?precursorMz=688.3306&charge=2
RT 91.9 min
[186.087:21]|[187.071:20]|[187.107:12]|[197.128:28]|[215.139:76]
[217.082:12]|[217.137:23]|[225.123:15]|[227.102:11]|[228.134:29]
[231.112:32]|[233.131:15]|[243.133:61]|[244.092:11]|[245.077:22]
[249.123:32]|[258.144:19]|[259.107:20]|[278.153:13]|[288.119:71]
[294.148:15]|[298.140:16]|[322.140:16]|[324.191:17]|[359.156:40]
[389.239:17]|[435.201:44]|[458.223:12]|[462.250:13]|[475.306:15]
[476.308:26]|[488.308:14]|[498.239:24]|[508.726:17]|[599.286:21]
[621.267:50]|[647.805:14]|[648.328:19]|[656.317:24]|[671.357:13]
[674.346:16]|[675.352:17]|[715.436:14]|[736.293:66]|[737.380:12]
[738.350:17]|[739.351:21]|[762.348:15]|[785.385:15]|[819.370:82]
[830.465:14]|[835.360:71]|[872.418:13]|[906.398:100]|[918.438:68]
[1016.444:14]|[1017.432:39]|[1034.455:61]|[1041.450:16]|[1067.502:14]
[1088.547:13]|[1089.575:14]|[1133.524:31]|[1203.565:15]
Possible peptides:
1. ELVQAVDADMER (prob. 99%)
Modifications: none
Elemental formula: C56H94N16O22S
Calculated monoisotopic mass: 1374.6449 Da
Intensity explained: 39%
From protein: Lipoate-protein ligase A, putative (CT1342, Q8KCS1)
Residues: 177-188
Precursor neutral mass: 1374.647 Da
Order taken from the database: E1-L2, A8-D9, M10-R12
Matched peaks:
[186.087:21] (unknown)|[187.071:20] (unknown)|[187.107:12] (unknown)|[197.128:28] (unknown)|[215.139:76] (a2)
[217.082:12] (unknown)|[217.137:23] (unknown)|[225.123:15] (b2-18)|[227.102:11] (unknown)|[228.134:29] (unknown)
[231.112:32] (unknown)|[233.131:15] (unknown)|[243.133:61] (b2)|[244.092:11] (unknown)|[245.077:22] (unknown)
[249.123:32] (unknown)|[258.144:19] (unknown)|[259.107:20] (unknown)|[278.153:13] (unknown)|[288.119:71] (unknown)
[294.148:15] (unknown)|[298.140:16] (unknown)|[322.140:16] (unknown)|[324.191:17] (b3-18)|[359.156:40] (unknown)
[389.239:17] (unknown)|[435.201:44] (y3)|[458.223:12] (unknown)|[462.250:13] (unknown)|[475.306:15] (unknown)
[476.308:26] (unknown)|[488.308:14] (unknown)|[498.239:24] (unknown)|[508.726:17] (y9-18(2+))|[599.286:21] (unknown)
[621.267:50] (y5)|[647.805:14] (unknown)|[648.328:19] (unknown)|[656.317:24] (unknown)|[671.357:13] (unknown)
[674.346:16] (unknown)|[675.352:17] (unknown)|[715.436:14] (unknown)|[736.293:66] (y6)|[737.380:12] (b7-18)
[738.350:17] (unknown)|[739.351:21] (unknown)|[762.348:15] (unknown)|[785.385:15] (unknown)|[819.370:82] (unknown)
[830.465:14] (unknown)|[835.360:71] (y7)|[872.418:13] (unknown)|[906.398:100] (y8)|[918.438:68] (unknown)
[1016.444:14] (y9-18)|[1017.432:39] (y9-17)|[1034.455:61] (y9)|[1041.450:16] (unknown)|[1067.502:14] (unknown)
[1088.547:13] (unknown)|[1089.575:14] (unknown)|[1133.524:31] (y10)|[1203.565:15] (unknown)

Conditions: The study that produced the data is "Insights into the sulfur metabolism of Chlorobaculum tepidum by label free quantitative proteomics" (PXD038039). Organism of origin: Chlorobaculum tepidum TLS. Cleavage enzyme: trypsin. Method used for fragmentation: HCD.